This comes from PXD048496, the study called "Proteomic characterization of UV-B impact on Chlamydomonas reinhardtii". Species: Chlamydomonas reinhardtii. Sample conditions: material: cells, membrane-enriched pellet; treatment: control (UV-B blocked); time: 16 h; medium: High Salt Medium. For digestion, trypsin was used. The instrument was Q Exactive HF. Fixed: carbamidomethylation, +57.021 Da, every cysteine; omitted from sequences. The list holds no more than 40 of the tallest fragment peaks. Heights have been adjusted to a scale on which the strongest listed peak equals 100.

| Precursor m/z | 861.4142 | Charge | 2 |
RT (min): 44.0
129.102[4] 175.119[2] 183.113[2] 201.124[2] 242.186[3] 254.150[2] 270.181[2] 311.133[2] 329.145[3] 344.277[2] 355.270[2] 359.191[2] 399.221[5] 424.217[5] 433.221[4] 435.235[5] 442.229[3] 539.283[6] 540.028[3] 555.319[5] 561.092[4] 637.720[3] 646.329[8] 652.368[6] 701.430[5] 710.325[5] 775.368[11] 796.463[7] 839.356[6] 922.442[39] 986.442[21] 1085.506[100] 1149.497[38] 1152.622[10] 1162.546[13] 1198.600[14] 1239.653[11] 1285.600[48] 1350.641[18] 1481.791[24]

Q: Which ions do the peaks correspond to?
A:
175.119 y(1)
435.235 y(3)
710.325 y(5)
986.442 y(7)
1149.497 y(8)
201.124 b(2)
646.329 y(5)-CH4SO
922.442 y(7)-CH4SO
1085.506 y(8)-CH4SO
183.113 b(2)-H2O
254.150 b(3)-H2O
442.229 b(5)-H2O
555.319 b(6)-H2O

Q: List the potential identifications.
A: ISATSIYFEQM(+15.99)PYR
Est. probability: 0.98
Looks chimeric with: LKLESSGALTALYQTK, 2+, precursor 861.99. Ions: b(2) 242.186, b(3) 355.270, y(4) 539.283, y(5) 652.368, y(11) 1152.622, y(12) 1239.653, y(14) 1481.791